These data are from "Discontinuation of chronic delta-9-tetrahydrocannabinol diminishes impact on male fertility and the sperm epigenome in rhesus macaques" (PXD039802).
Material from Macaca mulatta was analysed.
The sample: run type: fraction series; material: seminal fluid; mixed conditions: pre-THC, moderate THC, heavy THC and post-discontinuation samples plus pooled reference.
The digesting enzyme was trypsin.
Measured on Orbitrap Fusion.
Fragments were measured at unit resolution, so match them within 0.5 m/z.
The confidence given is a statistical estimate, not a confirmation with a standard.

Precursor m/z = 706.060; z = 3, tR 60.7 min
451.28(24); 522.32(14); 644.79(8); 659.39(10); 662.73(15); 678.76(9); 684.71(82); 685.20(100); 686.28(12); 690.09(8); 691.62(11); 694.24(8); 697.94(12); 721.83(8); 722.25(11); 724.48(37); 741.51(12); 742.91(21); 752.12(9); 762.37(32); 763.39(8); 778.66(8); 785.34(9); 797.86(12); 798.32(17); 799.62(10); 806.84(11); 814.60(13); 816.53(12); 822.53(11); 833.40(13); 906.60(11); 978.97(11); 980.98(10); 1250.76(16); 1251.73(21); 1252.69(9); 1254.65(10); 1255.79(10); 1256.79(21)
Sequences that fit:
1. [TMTpro]-GQGTLSVVTM[Oxidation]YHAK[TMTpro] (90%)
Monoisotopic mass: 2115.1644 Da; Backbone bonds with an ion: 6 of 13; Residues whose order the peaks leave open: G1-G3, T4-L5, S6-M10
Annotation: {"451.28": "y1+ +K[TMTpro]", "522.32": "y2+ +A", "659.39": "y3+ +H", "822.53": "y4+ +Y", "678.76": "y9++", "785.34": "y11++ +TL", "798.32": "b12++", "833.40": "b13++ +A"}